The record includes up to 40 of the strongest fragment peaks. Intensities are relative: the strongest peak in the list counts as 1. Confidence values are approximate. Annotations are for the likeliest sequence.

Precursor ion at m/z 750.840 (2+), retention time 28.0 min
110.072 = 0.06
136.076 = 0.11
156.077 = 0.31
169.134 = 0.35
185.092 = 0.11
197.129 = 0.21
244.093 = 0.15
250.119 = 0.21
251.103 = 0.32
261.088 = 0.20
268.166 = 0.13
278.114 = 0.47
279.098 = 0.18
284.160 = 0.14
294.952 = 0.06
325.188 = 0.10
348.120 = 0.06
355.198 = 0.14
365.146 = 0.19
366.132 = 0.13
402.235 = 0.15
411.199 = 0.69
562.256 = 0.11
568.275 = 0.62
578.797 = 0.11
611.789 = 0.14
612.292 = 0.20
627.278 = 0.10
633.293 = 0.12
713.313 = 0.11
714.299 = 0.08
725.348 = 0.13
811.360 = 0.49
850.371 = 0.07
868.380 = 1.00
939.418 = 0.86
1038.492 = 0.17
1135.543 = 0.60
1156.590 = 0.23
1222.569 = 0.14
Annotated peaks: imm(H) = 110.07 | imm(Y) = 136.08 | y1 = 156.08 | int(PV-CO) = 169.13 | int(SP) = 185.09 | int(PV) = 197.13 | a2 = 251.10 | b2-H2O = 261.09 | int(PVA) = 268.17 | b2 = 279.10 | int(SPV) = 284.16 | int(PVAG) = 325.19 | b3-H2O = 348.12 | int(SPVA) = 355.20 | b3 = 366.13 | y4 = 411.20 | b5 = 562.26 | y12^2+ = 568.28 | y13^2+ = 611.79 | y13^2+ isotope = 612.29 | y6 = 627.28 | b6 = 633.29 | y7 = 714.30 | y8 = 811.36 | y9-H2O = 850.37 | y9 = 868.38 | y10 = 939.42 | y11 = 1038.49 | y12 = 1135.54 | y13 = 1222.57
Assignment: N[+0.9840]YSPVAGPSSEPSAH [confident, 98%]
Chemical formula: C64H93N17O25; From protein: Zinc finger protein Pegasus (IKZF5, Q9H5V7); Residues: 323-337; Measured neutral mass: 1499.665 Da; Stretches of unproven order: N1-Y2, S10-E11, P12-A14

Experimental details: Species sampled: Homo sapiens. The fragmentation method was HCD.